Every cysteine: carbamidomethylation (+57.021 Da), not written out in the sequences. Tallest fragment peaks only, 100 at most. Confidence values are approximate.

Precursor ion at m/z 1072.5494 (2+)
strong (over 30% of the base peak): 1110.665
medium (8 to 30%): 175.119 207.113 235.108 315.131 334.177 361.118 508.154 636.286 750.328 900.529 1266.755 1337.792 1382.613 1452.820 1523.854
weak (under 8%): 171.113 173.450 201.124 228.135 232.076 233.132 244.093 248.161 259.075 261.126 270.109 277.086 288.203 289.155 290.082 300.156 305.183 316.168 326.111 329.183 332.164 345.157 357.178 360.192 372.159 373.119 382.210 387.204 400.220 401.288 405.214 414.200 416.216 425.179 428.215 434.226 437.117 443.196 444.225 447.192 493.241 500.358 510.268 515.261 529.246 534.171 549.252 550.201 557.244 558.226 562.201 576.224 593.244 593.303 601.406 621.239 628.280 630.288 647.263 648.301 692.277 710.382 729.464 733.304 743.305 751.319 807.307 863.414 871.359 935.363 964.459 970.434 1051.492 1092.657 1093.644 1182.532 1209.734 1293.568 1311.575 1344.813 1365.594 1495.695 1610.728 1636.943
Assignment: ACEM[+15.9949]LADAGVPLGNQTVLLR [very high]
Mods: oxidation on M4
Molecular formula: C90H154N26O30S2
Precursor error: +3.6 ppm
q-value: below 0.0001
Protein's organism: Fusobacterium nucleatum
Measured neutral mass: 2143.084 Da
Marked peaks: 171.11 = internal-LG, 175.12 = y1+, 201.12 = internal-TV, 228.14 = internal-AGV, 232.08 = b2+, 233.13 = internal-M[+15.9949]L-CO, 244.09 = internal-DAG, 259.08 = internal-EM[+15.9949]-H2O, 261.13 = internal-M[+15.9949]L, 277.09 = internal-EM[+15.9949], 288.20 = y2+, 290.08 = internal-CE, 300.16 = internal-LAD, 315.13 = internal-ADAG, 329.18 = internal-QTV, 332.16 = internal-M[+15.9949]LA, 361.12 = b3+, 382.21 = internal-PLGN, 401.29 = y3+, 437.12 = internal-CEM[+15.9949], 447.19 = internal-M[+15.9949]LAD, 500.36 = y4+, 508.15 = b4+, 510.27 = internal-PLGNQ, 550.20 = internal-CEM[+15.9949]L, 557.24 = b5-CH4SO+, 593.24 = a5+, 601.41 = y5+, 621.24 = b5+, 628.28 = b6-CH4SO+, 692.28 = b6+, 729.46 = y6+, 743.31 = b7-CH4SO+, 807.31 = b7+, 871.36 = b9-CH4SO+, 900.53 = y8+, 935.36 = b9+, 970.43 = b10-CH4SO+, 1092.66 = y10-H2O+, 1093.64 = y10-NH3+, 1110.67 = y10+, 1209.73 = y11+, 1266.76 = y12+, 1337.79 = y13+, 1452.82 = y14+, 1523.85 = y15+, 1636.94 = y16+
Probable co-eluting peptide: SFVAGADIAEMSTLNSDEGTK (2+, m/z 1072.00): 235.11 = b2+, 248.16 = y2+, 305.18 = y3+, 334.18 = b3+, 405.21 = b4+, 434.23 = y4+, 549.25 = y5+, 636.29 = y6+, 648.30 = b7+, 750.33 = y7+, 863.41 = y8+, 964.46 = y9+, 1051.49 = y10+, 1182.53 = y11+, 1311.58 = y12+, 1382.61 = y13+, 1495.70 = y14+, 1610.73 = y15+

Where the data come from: Organism: Fusobacterium nucleatum subsp. nucleatum ATCC 23726. Recorded for this sample: strain: ATCC 23726; material: cells; genome: NZ_CP028109.1. The peptides result from digestion with trypsin. Note that the data were acquired on Orbitrap Fusion with HCD fragmentation.